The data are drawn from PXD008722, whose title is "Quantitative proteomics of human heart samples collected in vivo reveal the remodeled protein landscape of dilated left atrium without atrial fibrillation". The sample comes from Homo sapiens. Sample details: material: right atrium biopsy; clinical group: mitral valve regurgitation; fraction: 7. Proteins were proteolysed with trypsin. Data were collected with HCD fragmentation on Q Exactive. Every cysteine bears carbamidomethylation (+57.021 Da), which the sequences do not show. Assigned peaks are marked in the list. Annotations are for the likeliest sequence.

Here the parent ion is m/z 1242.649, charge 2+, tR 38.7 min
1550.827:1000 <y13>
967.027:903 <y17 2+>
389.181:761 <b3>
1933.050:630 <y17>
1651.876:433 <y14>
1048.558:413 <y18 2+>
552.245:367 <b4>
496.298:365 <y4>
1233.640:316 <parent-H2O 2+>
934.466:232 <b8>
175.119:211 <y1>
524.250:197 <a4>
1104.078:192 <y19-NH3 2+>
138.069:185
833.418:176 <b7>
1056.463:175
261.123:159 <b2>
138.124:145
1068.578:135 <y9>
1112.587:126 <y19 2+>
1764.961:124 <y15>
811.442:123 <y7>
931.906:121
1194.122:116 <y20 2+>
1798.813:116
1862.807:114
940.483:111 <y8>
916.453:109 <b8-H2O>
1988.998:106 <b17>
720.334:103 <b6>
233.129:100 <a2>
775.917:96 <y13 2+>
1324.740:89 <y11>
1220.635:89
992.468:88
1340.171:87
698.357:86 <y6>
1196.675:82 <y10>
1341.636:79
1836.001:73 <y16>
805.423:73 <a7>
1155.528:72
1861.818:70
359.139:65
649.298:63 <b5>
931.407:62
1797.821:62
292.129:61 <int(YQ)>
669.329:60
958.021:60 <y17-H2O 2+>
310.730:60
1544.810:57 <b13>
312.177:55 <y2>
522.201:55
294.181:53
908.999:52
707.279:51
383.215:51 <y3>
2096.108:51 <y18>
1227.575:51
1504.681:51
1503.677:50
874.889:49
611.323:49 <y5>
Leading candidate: PYQYPALTPEQKKELSDIAHR
Conf.: high, 99%
Other contenders: none
Mods: none
Calculated monoisotopic mass: 2483.2809 Da
Explained intensity: 80%
Cleavages seen: 19 of 20
Protein: Fructose-bisphosphate aldolase A (ALDOA, P04075)
Species: Homo sapiens
Precursor neutral mass: 2483.283 Da